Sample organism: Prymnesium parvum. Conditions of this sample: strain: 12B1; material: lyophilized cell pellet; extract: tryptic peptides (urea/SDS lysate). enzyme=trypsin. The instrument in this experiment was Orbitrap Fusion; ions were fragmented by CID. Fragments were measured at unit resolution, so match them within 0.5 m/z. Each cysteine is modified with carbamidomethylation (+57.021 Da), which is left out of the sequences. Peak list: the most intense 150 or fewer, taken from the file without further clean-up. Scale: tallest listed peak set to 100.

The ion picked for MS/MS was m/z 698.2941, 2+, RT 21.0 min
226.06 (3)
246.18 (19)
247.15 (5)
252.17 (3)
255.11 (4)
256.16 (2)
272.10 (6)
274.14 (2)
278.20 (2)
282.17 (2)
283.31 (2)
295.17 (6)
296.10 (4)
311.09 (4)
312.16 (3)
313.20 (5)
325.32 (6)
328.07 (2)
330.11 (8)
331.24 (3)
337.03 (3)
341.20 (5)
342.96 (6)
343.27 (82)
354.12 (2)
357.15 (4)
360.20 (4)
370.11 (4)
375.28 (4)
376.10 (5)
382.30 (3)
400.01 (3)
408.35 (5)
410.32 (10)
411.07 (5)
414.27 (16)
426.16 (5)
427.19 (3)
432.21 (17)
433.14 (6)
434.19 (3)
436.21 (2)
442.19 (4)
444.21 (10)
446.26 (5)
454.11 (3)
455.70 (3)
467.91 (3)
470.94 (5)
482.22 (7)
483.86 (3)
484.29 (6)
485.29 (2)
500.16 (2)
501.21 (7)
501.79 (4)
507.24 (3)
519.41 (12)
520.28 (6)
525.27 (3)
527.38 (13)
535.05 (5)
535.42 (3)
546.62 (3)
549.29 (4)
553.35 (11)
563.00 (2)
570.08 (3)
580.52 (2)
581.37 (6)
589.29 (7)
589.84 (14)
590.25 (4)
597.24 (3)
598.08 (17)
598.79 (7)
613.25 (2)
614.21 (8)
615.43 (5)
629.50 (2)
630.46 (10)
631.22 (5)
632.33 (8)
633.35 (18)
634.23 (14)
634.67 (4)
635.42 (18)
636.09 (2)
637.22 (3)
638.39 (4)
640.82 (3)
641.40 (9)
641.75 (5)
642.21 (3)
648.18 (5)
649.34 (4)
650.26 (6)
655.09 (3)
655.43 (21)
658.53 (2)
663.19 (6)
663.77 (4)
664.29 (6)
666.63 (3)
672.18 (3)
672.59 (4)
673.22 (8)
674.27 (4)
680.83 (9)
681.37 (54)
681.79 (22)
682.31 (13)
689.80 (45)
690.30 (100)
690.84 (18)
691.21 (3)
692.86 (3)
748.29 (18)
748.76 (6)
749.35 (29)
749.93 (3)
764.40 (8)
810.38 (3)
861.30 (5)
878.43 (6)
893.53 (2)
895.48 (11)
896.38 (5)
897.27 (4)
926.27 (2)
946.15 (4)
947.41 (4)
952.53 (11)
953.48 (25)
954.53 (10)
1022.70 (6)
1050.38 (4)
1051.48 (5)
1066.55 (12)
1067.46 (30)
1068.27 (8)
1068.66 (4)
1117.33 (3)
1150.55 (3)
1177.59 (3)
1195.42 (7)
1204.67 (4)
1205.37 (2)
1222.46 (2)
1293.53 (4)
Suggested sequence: NSQNGFDNSGEAR [99%]
Modified residues: none
Calculated mass: 1394.5811 Da
Residues whose order the peaks leave open: A12-R13
Annotation: 246.18 y(2), 313.20 b(3)-NH3, 330.11 b(3), 375.28 y(3), 414.27 y(4)-H2O, 426.16 b(4)-H2O, 432.21 y(4), 433.14 y(4) 13C, 444.21 b(4), 484.29 b(5)-NH3, 485.29 b(5)-NH3 13C, 519.41 y(5), 598.08 y(11)(2+), 630.46 b(6)-H2O, 632.33 y(12)-H2O(2+), 633.35 y(6), 641.40 y(12)(2+), 748.29 y(7), 895.48 y(8), 896.38 y(8) 13C, 947.41 b(9)-NH3, 952.53 y(9), 1066.55 y(10), 1150.55 b(11)